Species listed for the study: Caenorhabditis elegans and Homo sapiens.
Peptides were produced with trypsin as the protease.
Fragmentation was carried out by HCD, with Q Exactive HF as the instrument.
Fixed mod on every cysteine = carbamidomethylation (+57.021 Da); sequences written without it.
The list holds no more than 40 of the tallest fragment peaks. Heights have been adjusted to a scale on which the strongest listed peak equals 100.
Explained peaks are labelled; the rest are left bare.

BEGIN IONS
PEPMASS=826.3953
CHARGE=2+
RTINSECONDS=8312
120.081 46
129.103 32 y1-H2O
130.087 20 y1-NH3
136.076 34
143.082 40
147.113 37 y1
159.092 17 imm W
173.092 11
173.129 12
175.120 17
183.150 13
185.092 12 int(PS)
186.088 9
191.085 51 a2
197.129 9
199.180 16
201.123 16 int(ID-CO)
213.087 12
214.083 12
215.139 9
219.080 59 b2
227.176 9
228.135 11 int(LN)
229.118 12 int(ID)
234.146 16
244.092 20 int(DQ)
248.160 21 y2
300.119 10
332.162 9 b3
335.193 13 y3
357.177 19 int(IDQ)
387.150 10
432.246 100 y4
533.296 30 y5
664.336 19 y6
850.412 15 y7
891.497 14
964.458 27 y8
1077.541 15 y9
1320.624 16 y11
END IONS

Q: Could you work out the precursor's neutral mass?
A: 1650.776 Da, which is the difference m/z − 1.00728 multiplied by 2.

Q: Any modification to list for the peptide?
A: Nope.

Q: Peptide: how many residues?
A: A total of 14 residues.

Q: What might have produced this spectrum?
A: SMIDQLNWMTPSTK, 0.99